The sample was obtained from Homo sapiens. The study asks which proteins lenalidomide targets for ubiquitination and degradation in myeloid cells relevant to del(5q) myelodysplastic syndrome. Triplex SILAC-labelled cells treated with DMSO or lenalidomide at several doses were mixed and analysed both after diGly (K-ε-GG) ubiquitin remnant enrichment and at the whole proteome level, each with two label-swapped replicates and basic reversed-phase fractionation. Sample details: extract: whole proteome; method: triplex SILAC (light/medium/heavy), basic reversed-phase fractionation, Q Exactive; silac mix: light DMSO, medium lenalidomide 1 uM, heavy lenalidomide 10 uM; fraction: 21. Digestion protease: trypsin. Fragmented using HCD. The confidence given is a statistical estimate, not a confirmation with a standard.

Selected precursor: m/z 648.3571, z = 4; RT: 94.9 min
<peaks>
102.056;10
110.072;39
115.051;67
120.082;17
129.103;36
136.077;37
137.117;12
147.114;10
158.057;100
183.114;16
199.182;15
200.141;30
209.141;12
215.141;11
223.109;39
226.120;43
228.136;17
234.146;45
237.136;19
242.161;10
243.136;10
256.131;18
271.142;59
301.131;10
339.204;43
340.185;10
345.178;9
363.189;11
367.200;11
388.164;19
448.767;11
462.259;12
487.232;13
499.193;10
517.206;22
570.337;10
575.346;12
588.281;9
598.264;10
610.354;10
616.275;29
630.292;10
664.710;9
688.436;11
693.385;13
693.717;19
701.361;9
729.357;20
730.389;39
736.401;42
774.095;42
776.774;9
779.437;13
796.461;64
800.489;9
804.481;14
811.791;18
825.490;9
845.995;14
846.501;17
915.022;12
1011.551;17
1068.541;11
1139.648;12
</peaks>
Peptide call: [+43.0058]-NLLESYHVPELIKDAHLLVESK
Probability correct: 0.99
Also possible: none close
Molecular formula: C117H188N30O36; Precursor error: +7.3 ppm; Explained intensity: 58%; Backbone bonds with an ion: 15 of 21; Protein match: Leucine-rich PPR motif-containing protein, mitochondrial (LRPPRC, P42704); Taxon: Homo sapiens; Neutral mass: 2589.399 Da
Fragment ions:
mz,ion
102.06,imm. E
110.07,imm. H
129.10,y1-H2O
136.08,imm. Y
147.11,y1
158.06,b1
209.14,int. HV-CO
215.14,int. LE-CO
234.15,y2
237.14,int. HV
243.14,int. LE
271.14,b2
301.13,int. YH
345.18,y3-H2O
363.19,y3
367.20,b3-NH3
388.16,int. SYH
448.77,y8++
462.26,y4
487.23,int. SYHV
517.21,int. ESYH
575.35,y5
693.39,y18+++
693.72,y18+++ isotope
736.40,y19+++
774.10,y20+++
796.46,y14++
811.79,y21+++
825.49,y7
846.00,y15++
846.50,y15++ isotope
1011.55,y9
1139.65,y10